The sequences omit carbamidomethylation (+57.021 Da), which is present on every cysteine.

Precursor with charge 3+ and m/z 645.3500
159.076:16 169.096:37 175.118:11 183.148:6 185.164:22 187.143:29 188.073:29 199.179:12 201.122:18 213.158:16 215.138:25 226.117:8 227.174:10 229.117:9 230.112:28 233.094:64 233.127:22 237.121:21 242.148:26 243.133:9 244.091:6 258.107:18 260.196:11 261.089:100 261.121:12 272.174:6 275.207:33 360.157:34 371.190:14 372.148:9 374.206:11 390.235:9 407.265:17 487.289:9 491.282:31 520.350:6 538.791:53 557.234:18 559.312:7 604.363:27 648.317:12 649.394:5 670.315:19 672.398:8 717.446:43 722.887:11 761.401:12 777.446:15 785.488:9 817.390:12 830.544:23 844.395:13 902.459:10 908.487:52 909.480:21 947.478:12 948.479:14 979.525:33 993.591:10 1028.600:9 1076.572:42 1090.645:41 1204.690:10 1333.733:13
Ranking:
1. MEVLQENPYILITDKK, near certain
Mods: none
Formula: C87H144N20O27S
Monoisotopic mass: 1933.0231 Da
Explained intensity: 37%
Bond coverage: 11 of 15
Observed mass: 1933.028 Da
Peak annotations: 261.089 b2, 233.094 a2, 717.446 y6, 1090.645 y9, 360.157 b3, 275.207 y2, 491.282 y4, 604.363 y5, 371.190 internal LQE, 1333.733 y11, 844.395 b7, 722.887 y12-17^2, 374.206 internal PYI, 993.591 y8, 1204.690 y10, 390.235 y3, 372.148 internal QEN, 487.289 internal PYIL

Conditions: Cleaved with trypsin. The mass spectrometer was Q Exactive.